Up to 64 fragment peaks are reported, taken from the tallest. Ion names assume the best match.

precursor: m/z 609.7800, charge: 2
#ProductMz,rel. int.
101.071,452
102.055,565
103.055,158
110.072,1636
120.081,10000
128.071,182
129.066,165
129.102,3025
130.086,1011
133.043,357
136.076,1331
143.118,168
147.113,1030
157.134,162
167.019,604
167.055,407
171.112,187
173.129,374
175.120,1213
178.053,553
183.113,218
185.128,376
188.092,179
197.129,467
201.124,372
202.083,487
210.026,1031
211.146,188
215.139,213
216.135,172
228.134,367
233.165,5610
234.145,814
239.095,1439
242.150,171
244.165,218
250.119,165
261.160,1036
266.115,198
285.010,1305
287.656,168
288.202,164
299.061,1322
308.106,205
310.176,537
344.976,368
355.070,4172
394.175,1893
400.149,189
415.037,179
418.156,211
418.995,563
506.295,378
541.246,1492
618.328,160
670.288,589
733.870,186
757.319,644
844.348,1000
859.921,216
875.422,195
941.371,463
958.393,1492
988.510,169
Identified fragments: 120.081: Imm-F, 233.165: a2, 129.102: y1-H2O, 394.175: y3, 541.246: y4, 958.393: y8, 261.160: b2, 147.113: y1, 130.086: y1-NH3, 844.348: y7, 234.145: y2, 757.319: y6, 670.288: y5, 102.055: Imm-E, 202.083: NS internal, 941.371: y8-NH3, 228.134: LN internal, 133.043: Imm-C(cam), 418.156: NSSE internal, 308.106: FC[Carbamidomethyl] internal, 216.135: y2-H2O
Top candidate: FLNSSEFC[Carbamidomethyl]SK
How sure: fairly high
Modifications: carbamidomethylation on C8
Elemental formula: C53H79N13O18S
Calculated monoisotopic mass: 1217.5387 Da
Matched intensity: 58%
Bond coverage: 8 of 9
Protein: Membrane progestin receptor epsilon (PAQR9, Q6ZVX9)
Residues: 367-376
Precursor neutral mass: 1217.545 Da
Order not fixed by the main ion series: F1-L2

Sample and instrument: This one is from Homo sapiens. Proteins were digested with trypsin. Precursors were fragmented using HCD.